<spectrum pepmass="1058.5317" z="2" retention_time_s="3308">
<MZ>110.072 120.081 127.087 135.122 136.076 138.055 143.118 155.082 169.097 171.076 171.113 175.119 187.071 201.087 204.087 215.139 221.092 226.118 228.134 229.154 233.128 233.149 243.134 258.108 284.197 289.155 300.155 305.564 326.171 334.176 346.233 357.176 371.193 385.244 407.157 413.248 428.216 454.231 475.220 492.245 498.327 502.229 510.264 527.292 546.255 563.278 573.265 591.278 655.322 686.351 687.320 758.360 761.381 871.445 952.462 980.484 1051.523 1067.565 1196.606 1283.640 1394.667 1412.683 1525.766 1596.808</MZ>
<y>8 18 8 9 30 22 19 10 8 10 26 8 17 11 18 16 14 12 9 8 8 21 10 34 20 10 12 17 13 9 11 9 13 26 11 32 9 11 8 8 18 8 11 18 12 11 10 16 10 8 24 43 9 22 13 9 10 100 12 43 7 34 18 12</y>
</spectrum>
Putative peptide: YGIGEALESEPVIAC[+57.0215]NPYK[+6.0201] [0.90]
Error: +9.4 ppm
Cleavages seen: 13 of 18
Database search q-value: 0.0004
From protein: Titin (Ttn, A2ASS6)
Residues: 26671-26689
Organism: Mus musculus
Measured neutral mass: 2115.049 Da
Stretches of unproven order: Y1-G2, G4-E5, P11-V12, P17-K19
Peak assignments: y1-H2O+ 135.122; immonium Y 136.076; internal-GI-CO 143.118; internal-GI 171.113; internal-GE 187.071; internal-EA 201.087; internal-LE-CO 215.139; b2+ 221.092; internal-GIG 228.134; internal-LE 243.134; internal-GEA 258.108; internal-VIA 284.197; internal-IGE 300.155; internal-EPV 326.171; b3+ 334.176; internal-GIGE 357.176; internal-IGEA 371.193; y3+ 413.248; b5-H2O+ 502.229; y4-NH3+ 510.264; y4+ 527.292; a6+ 563.278; b6-H2O+ 573.265; b6+ 591.278; internal-PVIAC[+57.0215]N 655.322; b7-H2O+ 686.351; y5+ 687.320; y6+ 758.360; y7+ 871.445; y9+ 1067.565; y10+ 1196.606; y11+ 1283.640; y12-H2O+ 1394.667; y12+ 1412.683; y13+ 1525.766; y14+ 1596.808

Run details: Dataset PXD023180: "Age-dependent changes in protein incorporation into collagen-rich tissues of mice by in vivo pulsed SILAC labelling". Sample species: Mus musculus. Recorded for this sample: treatment: pulsed SILAC heavy lysine diet. The proteins underwent trypsin digestion. Fragmentation was carried out by HCD.